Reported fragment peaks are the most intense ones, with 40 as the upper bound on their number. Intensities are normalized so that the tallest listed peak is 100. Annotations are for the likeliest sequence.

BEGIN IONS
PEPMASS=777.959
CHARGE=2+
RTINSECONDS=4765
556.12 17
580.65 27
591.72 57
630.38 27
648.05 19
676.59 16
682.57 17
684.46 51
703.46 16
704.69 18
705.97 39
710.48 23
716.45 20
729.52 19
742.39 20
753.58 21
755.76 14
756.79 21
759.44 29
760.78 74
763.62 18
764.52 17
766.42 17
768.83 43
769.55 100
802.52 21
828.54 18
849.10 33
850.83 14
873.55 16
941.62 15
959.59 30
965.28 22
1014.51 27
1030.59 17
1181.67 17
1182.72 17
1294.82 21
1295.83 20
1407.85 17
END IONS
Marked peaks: -
Rank 1: unknown
Precursor neutral mass: 1553.903 Da

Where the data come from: The sample analysed here came from Acidithiobacillus caldus. Acetone-precipitated proteins dissolved in urea/thiourea, reduced with DTT, alkylated with iodoacetamide, digested with LysC then trypsin, desalted on STAGE tips; nano-LC with a 180 min gradient, Orbitrap MS/MS, positive mode, data-dependent acquisition. Conditions of this sample: strain: DSM 8584; genome: GCF_000175575.2; setting: axenic continuous culture, 38 °C; medium: Mackintosh basal salt medium with 5 mM potassium tetrathionate, pH 2.0. The digest was prepared with trypsin. Note that the data were acquired on LTQ Orbitrap Elite with CID fragmentation. Low-resolution MS/MS; allow 0.5 m/z on fragment masses.